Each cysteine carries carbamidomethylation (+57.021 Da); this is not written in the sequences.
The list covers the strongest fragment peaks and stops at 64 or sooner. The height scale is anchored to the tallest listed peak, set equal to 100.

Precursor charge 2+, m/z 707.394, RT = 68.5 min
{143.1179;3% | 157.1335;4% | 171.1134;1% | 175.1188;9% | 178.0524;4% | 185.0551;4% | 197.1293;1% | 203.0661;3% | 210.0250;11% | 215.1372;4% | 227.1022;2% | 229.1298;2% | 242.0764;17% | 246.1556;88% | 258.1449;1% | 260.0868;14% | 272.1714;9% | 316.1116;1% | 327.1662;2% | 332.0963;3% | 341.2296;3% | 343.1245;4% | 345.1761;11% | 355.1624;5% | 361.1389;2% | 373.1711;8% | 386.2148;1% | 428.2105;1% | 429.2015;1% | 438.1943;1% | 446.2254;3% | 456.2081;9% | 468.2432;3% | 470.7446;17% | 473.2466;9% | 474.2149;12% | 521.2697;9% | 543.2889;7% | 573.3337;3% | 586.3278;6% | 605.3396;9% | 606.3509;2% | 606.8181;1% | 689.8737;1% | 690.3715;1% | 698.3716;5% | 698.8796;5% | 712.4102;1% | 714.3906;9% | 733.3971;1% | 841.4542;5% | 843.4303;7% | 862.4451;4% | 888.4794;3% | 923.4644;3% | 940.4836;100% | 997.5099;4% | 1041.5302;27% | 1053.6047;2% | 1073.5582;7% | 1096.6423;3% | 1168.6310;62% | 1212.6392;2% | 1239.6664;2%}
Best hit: ALRGQSVEVLDAR - very strong, 99%
PTMs: none | Calculated monoisotopic mass: 1412.7736 Da | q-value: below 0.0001 | Protein match: Pyochelin synthetase PchF (pchF, Q9HWG4) | Species: Pseudomonas aeruginosa | Measured neutral mass: 1412.773 Da | Order not fixed by the main ion series: A1-R3, G4-Q5, S6-V7, V9-L10
Peak identities:
{143.1179;3% = ? | 157.1335;4% = a2 | 171.1134;1% = ? | 175.1188;9% = y1 | 178.0524;4% = ? | 185.0551;4% = ? | 197.1293;1% = ? | 203.0661;3% = ? | 210.0250;11% = ? | 215.1372;4% = ? | 227.1022;2% = ? | 229.1298;2% = y2-NH3 | 242.0764;17% = ? | 246.1556;88% = y2 | 258.1449;1% = ? | 260.0868;14% = ? | 272.1714;9% = ? | 316.1116;1% = ? | 327.1662;2% = ? | 332.0963;3% = ? | 341.2296;3% = b3 | 343.1245;4% = ? | 345.1761;11% = ? | 355.1624;5% = ? | 361.1389;2% = ? | 373.1711;8% = ? | 386.2148;1% = ? | 428.2105;1% = ? | 429.2015;1% = ? | 438.1943;1% = ? | 446.2254;3% = ? | 456.2081;9% = ? | 468.2432;3% = ? | 470.7446;17% = ? | 473.2466;9% = ? | 474.2149;12% = ? | 521.2697;9% = ? | 543.2889;7% = ? | 573.3337;3% = y5 | 586.3278;6% = ? | 605.3396;9% = ? | 606.3509;2% = ? | 606.8181;1% = y11-NH3 2+ | 689.8737;1% = ? | 690.3715;1% = ? | 698.3716;5% = ? | 698.8796;5% = prec-NH3 2+ | 712.4102;1% = b7 | 714.3906;9% = ? | 733.3971;1% = ? | 841.4542;5% = b8 | 843.4303;7% = ? | 862.4451;4% = ? | 888.4794;3% = y8 | 923.4644;3% = ? | 940.4836;100% = ? | 997.5099;4% = ? | 1041.5302;27% = ? | 1053.6047;2% = b10 | 1073.5582;7% = y10 | 1096.6423;3% = ? | 1168.6310;62% = b11 | 1212.6392;2% = y11-NH3 | 1239.6664;2% = b12}
Probable second peptide in the scan: DSGLTPEQISNPR, charge 2, m/z 707.35; its peaks: 203.0661 (b2) | 260.0868 (b3) | 272.1714 (y2) | 373.1711 (b4) | 386.2148 (y3) | 473.2466 (y4) | 586.3278 (y5) | 714.3906 (y6) | 843.4303 (y7) | 940.4836 (y8) | 1041.5302 (y9)

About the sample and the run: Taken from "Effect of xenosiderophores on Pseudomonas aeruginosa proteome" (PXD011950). Derived from Pseudomonas aeruginosa PAO1. Sample conditions: strain: PAO1; material: cell lysate; medium: iron-starvation medium. Digestion: trypsin. Instrument = Q Exactive.